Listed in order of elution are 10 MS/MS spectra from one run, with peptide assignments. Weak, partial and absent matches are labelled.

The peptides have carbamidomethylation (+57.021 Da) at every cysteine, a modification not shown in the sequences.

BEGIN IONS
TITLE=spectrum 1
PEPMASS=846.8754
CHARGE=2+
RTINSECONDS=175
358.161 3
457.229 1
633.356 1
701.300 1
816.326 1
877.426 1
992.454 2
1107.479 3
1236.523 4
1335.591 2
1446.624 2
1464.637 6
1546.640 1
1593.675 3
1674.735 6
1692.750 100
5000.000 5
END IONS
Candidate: VEEVEDDEDDDKKK (0.99)
Chemical formula: C68H109N17O33
Monoisotopic mass: 1691.7374 Da
Matched intensity: 93%
Precursor neutral mass: 1691.736 Da
Fragment matches: 633.356 y(5), 877.426 y(7) +ED, 992.454 y(8) +D, 1107.479 y(9) +D, 1236.523 y(10) +E, 1335.591 y(11) +V, 1464.637 y(12) +E, 1593.675 y(13) +E, 358.161 b(3) +VEE, 457.229 b(4) +V, 701.300 b(6) +ED, 816.326 b(7) +D, 1546.640 b(13), 1446.624 y(12)-H2O, 1692.750 p

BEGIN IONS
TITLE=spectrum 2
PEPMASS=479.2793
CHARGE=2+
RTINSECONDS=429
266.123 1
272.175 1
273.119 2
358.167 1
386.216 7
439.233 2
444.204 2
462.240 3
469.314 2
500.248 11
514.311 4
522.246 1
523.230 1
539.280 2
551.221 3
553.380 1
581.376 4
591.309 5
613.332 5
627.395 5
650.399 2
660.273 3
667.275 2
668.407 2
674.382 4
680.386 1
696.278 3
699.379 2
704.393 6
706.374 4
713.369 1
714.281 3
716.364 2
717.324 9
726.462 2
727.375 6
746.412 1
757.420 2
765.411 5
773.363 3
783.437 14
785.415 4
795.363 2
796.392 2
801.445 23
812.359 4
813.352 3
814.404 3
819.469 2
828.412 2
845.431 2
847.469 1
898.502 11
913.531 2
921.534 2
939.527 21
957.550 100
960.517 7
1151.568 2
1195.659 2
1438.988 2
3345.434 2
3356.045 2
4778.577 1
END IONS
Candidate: RPLITSDR (0.98)
Chemical formula: C40H72N14O13
Monoisotopic mass: 956.5403 Da
Matched intensity: 46%
Precursor neutral mass: 956.544 Da
Fragment matches: 591.309 y(5), 704.393 y(6) +L, 801.445 y(7) +P, 581.376 b(5), 668.407 b(6) +S, 783.437 b(7) +D, 273.119 y(2)-NH3, 650.399 b(6)-H2O, 553.380 a(5), 957.550 p

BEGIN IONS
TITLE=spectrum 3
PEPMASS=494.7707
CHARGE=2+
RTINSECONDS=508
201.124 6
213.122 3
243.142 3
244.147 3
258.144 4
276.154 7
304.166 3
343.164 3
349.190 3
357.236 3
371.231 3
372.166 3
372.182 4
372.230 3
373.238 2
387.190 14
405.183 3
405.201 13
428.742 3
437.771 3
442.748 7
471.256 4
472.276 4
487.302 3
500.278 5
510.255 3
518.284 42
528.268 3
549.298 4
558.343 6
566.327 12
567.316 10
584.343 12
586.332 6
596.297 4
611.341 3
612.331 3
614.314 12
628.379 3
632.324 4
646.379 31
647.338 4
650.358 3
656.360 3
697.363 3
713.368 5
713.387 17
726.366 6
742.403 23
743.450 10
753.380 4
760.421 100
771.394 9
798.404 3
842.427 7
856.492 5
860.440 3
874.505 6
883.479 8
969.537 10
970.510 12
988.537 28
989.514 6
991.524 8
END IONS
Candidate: DLKNLEEK (0.95)
Chemical formula: C42H73N11O16
Monoisotopic mass: 987.5237 Da
Matched intensity: 60%
Precursor neutral mass: 987.527 Da
Fragment matches: 276.154 y(2) +EK, 405.201 y(3) +E, 518.284 y(4) +L, 632.324 y(5) +N, 760.421 y(6) +K, 471.256 b(4), 584.343 b(5) +L, 713.387 b(6) +E, 842.427 b(7) +E, 258.144 y(2)-H2O, 387.190 y(3)-H2O, 500.278 y(4)-H2O, 614.314 y(5)-H2O, 742.403 y(6)-H2O, 856.492 y(7)-NH3, 428.742 y(7)-NH3^2, 566.327 b(5)-H2O, 567.316 b(5)-NH3, 201.124 a(2), 988.537 p

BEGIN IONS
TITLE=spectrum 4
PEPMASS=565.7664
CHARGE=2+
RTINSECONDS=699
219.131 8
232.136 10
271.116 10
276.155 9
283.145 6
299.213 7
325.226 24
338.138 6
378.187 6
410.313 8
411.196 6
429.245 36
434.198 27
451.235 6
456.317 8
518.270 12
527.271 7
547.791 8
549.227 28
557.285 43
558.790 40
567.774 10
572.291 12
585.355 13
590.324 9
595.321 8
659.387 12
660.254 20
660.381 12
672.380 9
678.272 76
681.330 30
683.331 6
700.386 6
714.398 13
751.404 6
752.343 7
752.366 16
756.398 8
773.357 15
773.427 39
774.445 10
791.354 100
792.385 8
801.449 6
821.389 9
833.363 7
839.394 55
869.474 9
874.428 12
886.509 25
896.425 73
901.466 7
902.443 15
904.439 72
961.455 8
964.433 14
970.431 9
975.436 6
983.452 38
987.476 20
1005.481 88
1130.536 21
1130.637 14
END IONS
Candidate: FSGSAYQNTR (0.95)
Chemical formula: C48H71N15O17
Monoisotopic mass: 1129.5152 Da
Matched intensity: 19%
Precursor neutral mass: 1129.518 Da
Fragment matches: 518.270 y(4), 681.330 y(5) +Y, 752.366 y(6) +A, 839.394 y(7) +S, 896.425 y(8) +G, 983.452 y(9) +S, 821.389 y(7)-H2O, 411.196 y(7)-H2O^2

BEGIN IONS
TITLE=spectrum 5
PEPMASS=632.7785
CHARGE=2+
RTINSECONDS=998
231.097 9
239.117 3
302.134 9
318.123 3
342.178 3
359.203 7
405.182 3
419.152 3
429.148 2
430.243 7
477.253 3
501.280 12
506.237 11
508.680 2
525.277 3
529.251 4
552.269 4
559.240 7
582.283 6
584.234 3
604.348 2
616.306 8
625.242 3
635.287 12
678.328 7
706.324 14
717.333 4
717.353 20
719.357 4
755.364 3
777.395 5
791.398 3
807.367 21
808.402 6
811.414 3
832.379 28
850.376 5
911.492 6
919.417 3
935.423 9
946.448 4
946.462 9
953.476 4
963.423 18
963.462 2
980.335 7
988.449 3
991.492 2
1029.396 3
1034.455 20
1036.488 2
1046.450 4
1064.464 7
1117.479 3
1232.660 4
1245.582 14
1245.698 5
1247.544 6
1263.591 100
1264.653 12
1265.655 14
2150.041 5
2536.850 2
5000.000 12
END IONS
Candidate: AEEQTAEEMAR (0.99)
Chemical formula: C49H81N15O22S
Monoisotopic mass: 1263.5401 Da
Matched intensity: 18%
Precursor neutral mass: 1263.542 Da
Fragment matches: 506.237 y(4), 635.287 y(5) +E, 706.324 y(6) +A, 807.367 y(7) +T, 935.423 y(8) +Q, 1064.464 y(9) +E, 559.240 b(5), 1046.450 y(9)-H2O, 302.134 a(3)

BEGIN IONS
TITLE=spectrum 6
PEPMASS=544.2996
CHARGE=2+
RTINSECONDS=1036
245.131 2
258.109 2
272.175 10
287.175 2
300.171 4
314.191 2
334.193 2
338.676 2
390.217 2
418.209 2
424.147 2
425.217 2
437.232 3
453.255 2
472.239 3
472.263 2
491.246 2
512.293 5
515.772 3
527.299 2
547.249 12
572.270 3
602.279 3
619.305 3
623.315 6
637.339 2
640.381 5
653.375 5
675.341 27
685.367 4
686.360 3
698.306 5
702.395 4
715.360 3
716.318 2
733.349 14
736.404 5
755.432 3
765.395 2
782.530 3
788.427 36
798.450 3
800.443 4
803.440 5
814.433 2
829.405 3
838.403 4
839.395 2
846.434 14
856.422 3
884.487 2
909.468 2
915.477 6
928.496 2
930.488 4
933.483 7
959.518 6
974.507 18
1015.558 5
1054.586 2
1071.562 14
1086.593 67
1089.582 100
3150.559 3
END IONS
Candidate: IWIKEQDR (0.95)
Chemical formula: C49H78N14O14
Monoisotopic mass: 1086.5822 Da
Matched intensity: 23%
Precursor neutral mass: 1086.585 Da
Fragment matches: 418.209 y(3) +QDR, 547.249 y(4) +E, 675.341 y(5) +K, 788.427 y(6) +I, 974.507 y(7) +W, 300.171 b(2) +IW, 798.450 b(6), 272.175 a(2)

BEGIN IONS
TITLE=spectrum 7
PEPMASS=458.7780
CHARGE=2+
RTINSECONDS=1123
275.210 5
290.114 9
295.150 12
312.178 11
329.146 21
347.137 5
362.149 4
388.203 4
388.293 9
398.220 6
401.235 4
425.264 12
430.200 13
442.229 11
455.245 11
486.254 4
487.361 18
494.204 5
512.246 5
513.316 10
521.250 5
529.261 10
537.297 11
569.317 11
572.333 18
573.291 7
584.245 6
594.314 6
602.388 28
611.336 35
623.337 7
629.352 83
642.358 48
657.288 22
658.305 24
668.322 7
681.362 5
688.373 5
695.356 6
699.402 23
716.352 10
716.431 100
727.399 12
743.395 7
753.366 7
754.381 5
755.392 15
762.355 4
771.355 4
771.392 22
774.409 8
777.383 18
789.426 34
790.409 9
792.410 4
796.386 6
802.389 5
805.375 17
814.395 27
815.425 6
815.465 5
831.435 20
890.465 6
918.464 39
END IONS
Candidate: SLNDVLKK (0.75)
Precursor neutral mass: 915.541 Da
Fragment matches: 275.210 y(2) +KK, 388.293 y(3) +L, 487.361 y(4) +V, 602.388 y(5) +D, 716.431 y(6) +N, 430.200 b(4), 529.261 b(5) +V, 642.358 b(6) +L, 699.402 y(6)-NH3, 329.146 internal NDV, 442.229 internal LNDV

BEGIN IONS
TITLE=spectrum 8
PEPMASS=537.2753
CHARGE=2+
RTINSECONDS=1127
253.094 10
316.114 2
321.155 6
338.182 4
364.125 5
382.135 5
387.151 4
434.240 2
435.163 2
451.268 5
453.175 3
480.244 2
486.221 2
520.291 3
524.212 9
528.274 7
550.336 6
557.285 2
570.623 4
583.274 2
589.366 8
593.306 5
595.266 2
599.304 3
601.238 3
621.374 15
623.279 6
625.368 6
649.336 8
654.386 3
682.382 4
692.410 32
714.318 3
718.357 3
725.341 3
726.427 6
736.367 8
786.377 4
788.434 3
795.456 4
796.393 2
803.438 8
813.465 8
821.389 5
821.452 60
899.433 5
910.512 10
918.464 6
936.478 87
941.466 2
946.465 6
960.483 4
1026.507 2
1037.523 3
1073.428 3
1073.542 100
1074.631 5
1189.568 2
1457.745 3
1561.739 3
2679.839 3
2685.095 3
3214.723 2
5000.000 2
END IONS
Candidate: HDEQLLYR (0.70)
Precursor neutral mass: 1072.536 Da
Fragment matches: 338.182 y(2) +YR, 451.268 y(3) +L, 692.410 y(5) +QL, 821.452 y(6) +E, 936.478 y(7) +D, 253.094 b(2) +HD, 382.135 b(3) +E, 623.279 b(5) +QL, 736.367 b(6) +L, 899.433 b(7) +Y, 321.155 y(2)-NH3, 434.240 y(3)-NH3, 803.438 y(6)-H2O, 918.464 y(7)-H2O, 364.125 b(3)-H2O, 718.357 b(6)-H2O, 1073.542 p, 486.221 internal DEQL
Probably co-isolated: YPSHSITLR (2+), giving 589.366 y(5), 726.427 y(6), 786.377 b(7), 910.512 y(8)

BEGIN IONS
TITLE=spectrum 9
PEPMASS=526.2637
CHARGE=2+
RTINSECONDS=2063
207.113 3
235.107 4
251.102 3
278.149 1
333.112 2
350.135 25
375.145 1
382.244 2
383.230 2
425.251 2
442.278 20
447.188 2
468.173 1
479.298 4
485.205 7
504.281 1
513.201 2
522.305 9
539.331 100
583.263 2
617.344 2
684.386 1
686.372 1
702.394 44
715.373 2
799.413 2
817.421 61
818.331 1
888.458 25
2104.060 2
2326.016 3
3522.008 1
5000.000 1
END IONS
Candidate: YADYPPLGR (0.95)
Chemical formula: C49H70N12O14
Monoisotopic mass: 1050.5134 Da
Matched intensity: 90%
Precursor neutral mass: 1050.513 Da
Fragment matches: 442.278 y(4), 539.331 y(5) +P, 702.394 y(6) +Y, 817.421 y(7) +D, 888.458 y(8) +A, 235.107 b(2) +YA, 350.135 b(3) +D, 513.201 b(4) +Y, 425.251 y(4)-NH3, 522.305 y(5)-NH3, 799.413 y(7)-H2O, 207.113 a(2), 485.205 a(4), 447.188 internal ADYP

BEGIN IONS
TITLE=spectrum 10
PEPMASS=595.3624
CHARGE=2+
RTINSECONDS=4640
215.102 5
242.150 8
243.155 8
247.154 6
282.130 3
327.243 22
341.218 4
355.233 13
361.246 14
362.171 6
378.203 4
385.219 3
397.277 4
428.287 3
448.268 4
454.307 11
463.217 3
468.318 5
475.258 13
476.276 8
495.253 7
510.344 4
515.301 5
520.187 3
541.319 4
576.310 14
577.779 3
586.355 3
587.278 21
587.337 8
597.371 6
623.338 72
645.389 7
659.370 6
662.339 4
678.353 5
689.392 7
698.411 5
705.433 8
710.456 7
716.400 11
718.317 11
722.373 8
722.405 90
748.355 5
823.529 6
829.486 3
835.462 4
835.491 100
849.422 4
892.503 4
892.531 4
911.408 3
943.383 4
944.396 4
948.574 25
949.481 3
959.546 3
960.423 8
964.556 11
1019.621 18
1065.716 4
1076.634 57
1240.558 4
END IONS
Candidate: IGAIIVFDITK (0.99)
Chemical formula: C57H96N12O15
Monoisotopic mass: 1188.7118 Da
Matched intensity: 59%
Precursor neutral mass: 1188.710 Da
Fragment matches: 361.246 y(3) +ITK, 476.276 y(4) +D, 623.338 y(5) +F, 722.405 y(6) +V, 835.491 y(7) +I, 948.574 y(8) +I, 1019.621 y(9) +A, 1076.634 y(10) +G, 242.150 b(3) +IGA, 355.233 b(4) +I, 468.318 b(5) +I, 829.486 b(8) +VFD, 586.355 p-H2O^2, 362.171 internal VFD, 475.258 internal IVFD

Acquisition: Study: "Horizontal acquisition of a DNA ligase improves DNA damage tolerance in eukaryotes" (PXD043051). Origin (species): Adineta vaga. Experimental condition: material: whole animal soluble protein extract. Cleavage enzyme: trypsin. The measurements were made on timsTOF Pro.